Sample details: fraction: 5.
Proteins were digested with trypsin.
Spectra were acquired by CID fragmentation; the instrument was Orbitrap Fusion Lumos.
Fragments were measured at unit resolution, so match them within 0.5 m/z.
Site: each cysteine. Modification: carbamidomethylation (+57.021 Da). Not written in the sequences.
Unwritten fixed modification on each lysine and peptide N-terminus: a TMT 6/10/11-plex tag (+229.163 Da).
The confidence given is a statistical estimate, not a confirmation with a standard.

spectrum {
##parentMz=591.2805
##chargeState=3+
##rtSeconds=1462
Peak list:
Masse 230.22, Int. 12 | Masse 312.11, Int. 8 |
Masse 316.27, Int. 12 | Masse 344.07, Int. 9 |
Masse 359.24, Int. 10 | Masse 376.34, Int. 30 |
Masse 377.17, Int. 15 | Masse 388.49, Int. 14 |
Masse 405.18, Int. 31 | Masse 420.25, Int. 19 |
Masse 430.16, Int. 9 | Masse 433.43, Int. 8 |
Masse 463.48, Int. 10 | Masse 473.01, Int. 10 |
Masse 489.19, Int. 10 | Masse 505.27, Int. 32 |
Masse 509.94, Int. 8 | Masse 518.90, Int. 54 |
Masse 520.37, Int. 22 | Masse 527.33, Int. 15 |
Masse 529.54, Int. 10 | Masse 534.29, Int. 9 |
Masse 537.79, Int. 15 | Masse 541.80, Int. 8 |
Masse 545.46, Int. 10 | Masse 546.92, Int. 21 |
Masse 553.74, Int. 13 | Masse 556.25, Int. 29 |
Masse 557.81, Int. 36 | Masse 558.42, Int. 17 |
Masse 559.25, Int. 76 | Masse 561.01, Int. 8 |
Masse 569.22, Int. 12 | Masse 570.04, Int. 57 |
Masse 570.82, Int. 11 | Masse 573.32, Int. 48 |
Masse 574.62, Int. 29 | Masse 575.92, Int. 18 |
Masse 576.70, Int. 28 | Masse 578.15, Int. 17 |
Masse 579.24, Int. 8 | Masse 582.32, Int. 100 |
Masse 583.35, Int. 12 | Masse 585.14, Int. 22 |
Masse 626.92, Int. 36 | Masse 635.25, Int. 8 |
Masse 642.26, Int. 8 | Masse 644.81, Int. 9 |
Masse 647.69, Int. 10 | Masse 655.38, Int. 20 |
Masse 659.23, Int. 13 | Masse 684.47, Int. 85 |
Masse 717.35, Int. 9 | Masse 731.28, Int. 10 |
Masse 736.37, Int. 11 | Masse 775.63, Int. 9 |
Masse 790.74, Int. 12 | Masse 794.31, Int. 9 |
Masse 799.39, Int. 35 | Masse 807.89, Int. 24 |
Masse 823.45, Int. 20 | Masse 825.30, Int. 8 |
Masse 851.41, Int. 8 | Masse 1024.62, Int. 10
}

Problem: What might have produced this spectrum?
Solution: TGTFREDTDDTER - 0.99

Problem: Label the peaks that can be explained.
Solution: y3 405.18; b3 489.19; b7-H2O^2+ 509.94; b7^2+ 518.90; y4 520.37; b8^2+ or y9^2+ 569.22; b9^2+ 626.92; y5 635.25; y10^2+ 642.26; b10^2+ 684.47; y6 736.37; b12^2+ 799.39; y7 851.41

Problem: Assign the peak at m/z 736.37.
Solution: The m/z 736.37 peak is y6, meaning the last 6 residues (TDDTER), charge 1+.

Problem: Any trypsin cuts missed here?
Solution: Yes: after R5 (1 in all).

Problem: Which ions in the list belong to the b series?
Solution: b3, b7, b9, b10 and b12.

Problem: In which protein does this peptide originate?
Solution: Ubiquitin carboxyl-terminal hydrolase 8 (USP8, P40818), residues 616 to 628.